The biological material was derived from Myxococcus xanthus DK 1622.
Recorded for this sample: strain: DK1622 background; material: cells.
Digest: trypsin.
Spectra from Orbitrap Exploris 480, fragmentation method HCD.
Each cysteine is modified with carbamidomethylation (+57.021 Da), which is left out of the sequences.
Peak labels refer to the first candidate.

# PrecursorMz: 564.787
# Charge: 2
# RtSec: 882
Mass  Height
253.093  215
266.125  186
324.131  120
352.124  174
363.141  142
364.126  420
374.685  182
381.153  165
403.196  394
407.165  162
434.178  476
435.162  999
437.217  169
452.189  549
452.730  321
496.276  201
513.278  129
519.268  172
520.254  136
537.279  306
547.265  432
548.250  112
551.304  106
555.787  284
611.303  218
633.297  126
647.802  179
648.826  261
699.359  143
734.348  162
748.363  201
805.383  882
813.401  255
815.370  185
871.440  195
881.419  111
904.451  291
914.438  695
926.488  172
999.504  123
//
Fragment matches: 513.278 y5, 699.359 y6 +W, 813.401 y7 +N, 926.488 y8 +L, 555.787 precursor-H2O++
Proposed sequence: TTLNWAGHTK - very likely
Molecular formula: C50H77N15O15 | Backbone bonds with an ion: 4 of 9 | Measured neutral mass: 1127.559 Da